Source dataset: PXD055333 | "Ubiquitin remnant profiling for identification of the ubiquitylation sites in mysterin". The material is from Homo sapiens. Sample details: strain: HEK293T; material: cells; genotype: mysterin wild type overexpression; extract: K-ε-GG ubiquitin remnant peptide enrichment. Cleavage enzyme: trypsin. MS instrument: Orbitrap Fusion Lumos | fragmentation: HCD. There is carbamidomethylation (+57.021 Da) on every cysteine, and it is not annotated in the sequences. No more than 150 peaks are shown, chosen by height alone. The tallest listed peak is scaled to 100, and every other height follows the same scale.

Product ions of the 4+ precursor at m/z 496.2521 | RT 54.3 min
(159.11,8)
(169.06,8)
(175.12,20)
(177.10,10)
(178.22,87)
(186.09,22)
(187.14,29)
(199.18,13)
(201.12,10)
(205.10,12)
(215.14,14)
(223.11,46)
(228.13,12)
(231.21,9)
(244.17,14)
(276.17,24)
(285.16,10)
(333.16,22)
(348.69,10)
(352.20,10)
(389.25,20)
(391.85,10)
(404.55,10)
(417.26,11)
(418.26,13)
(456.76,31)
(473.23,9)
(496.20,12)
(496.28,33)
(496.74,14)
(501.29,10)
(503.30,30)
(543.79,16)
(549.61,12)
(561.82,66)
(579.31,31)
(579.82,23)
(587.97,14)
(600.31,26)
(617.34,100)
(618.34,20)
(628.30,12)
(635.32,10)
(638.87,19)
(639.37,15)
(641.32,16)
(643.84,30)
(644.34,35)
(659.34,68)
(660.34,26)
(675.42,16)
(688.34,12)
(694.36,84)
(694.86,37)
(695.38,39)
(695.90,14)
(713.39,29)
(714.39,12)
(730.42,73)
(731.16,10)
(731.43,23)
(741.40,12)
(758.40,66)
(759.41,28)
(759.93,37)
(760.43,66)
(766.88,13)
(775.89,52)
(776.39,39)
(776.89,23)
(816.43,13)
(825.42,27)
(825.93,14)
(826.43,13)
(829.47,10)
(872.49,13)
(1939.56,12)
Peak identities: 175.12 = y1, 688.34 = y6, 543.79 = y8²⁺, 579.31 = y9²⁺, 643.84 = y10²⁺, 694.36 = y11²⁺, 775.89 = y12²⁺, 825.42 = y13²⁺, 205.10 = b2, 333.16 = b3, 635.32 = y10-NH3²⁺, 766.88 = y12-H2O²⁺, 816.43 = y13-H2O²⁺, 177.10 = a2, 285.16 = int(GQV), 579.82 = y9²⁺ isotope, 644.34 = y10²⁺ isotope, 694.86 = y11²⁺ isotope, 776.39 = y12²⁺ isotope, 776.89 = y12²⁺ 2nd isotope
Candidates:
#1 FGQVYTEAK[GG]RPPGFDR [99%]
Elemental formula: C89H132N26O26 | Calculated mass: 1980.9806 Da | Error: -0.7 ppm | Share of listed intensity explained: 27% | Backbone bonds with an ion: 9 of 15 | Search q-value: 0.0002 | Taxon: Homo sapiens